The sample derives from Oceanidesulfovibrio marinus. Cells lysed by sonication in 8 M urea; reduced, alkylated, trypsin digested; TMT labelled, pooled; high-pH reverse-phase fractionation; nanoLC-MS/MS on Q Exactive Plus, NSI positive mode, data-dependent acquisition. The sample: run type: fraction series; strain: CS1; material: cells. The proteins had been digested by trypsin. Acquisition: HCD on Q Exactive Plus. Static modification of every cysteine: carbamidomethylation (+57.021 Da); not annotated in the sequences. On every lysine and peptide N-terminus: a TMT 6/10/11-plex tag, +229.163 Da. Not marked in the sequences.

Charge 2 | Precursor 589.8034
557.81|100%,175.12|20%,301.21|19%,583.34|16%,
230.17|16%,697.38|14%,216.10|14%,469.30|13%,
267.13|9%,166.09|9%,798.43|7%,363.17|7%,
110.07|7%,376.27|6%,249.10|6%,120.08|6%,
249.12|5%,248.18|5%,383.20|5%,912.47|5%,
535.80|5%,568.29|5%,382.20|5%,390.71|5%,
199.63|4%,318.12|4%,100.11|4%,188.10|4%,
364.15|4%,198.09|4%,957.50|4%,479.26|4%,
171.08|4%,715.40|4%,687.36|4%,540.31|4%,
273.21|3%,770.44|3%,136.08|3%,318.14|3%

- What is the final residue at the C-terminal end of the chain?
  It is phenylalanine (F).

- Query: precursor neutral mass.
  1177.592 Da, from (m/z − 1.00728) × 2.

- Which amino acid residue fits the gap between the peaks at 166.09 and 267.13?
  That is a gap of 101.04, so it matches threonine (T) (residue mass 101.05).

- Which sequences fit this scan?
    APANNTNTF (prob. 0.99)

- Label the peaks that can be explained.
  166.09 -> y1, 267.13 -> y2, 301.21 -> b1, 469.30 -> b3, 583.34 -> b4, 697.38 -> b5, 798.43 -> b6, 912.47 -> b7, 249.12 -> y2-H2O, 363.17 -> y3-H2O, 364.15 -> y3-NH3, 273.21 -> a1, 770.44 -> a6, 120.08 -> Imm-F, 230.17 -> whole tag

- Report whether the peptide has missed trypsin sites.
  None were missed.

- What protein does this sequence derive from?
  Xanthine dehydrogenase family protein molybdopterin-binding subunit (E8L03_01730, A0ABX6NAW0), residues 561 to 569; the same sequence is also encoded elsewhere (other genes: 1).

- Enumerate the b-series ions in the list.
  b1, b3, b4, b5, b6 and b7.

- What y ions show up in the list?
  y1 and y2.